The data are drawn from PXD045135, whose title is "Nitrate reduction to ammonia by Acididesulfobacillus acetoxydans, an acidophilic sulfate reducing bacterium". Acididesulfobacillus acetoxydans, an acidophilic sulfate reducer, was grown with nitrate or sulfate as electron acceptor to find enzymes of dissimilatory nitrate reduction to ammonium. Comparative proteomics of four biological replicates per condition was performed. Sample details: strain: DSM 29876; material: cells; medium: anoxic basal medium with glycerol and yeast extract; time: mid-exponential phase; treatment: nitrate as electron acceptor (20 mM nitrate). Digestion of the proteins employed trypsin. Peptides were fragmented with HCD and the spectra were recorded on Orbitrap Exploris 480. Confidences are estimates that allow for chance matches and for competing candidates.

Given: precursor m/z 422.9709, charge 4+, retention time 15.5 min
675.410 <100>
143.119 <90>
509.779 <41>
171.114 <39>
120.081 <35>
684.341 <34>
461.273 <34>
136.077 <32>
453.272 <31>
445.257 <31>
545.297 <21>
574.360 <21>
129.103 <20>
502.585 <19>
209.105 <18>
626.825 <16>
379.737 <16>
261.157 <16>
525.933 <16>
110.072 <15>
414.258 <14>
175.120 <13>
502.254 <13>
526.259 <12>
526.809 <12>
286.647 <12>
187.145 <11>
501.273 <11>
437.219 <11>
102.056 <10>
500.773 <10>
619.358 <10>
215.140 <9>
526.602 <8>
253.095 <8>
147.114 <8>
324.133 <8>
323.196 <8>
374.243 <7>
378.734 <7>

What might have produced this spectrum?
LAHDYAENRPSFIR (confident, 99%)

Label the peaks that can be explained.
imm E (102.056) | imm H (110.072) | imm F (120.081) | imm Y (136.077) | y1 (175.120) | int. AHD (324.133) | b4 (437.219) | y7²⁺ (445.257) | y8-H2O²⁺ (500.773) | y8-NH3²⁺ (501.273) | y12³⁺ (502.254) | y12³⁺+i (502.585) | y8²⁺ (509.779) | y13³⁺ (525.933) | y9²⁺ (545.297) | y5 (619.358) | y10²⁺ (626.825) | y11²⁺ (684.341)

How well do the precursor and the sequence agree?
Error +6.8 ppm vs. calculated m/z 422.9680.

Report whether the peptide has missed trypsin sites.
Missed sites: 0.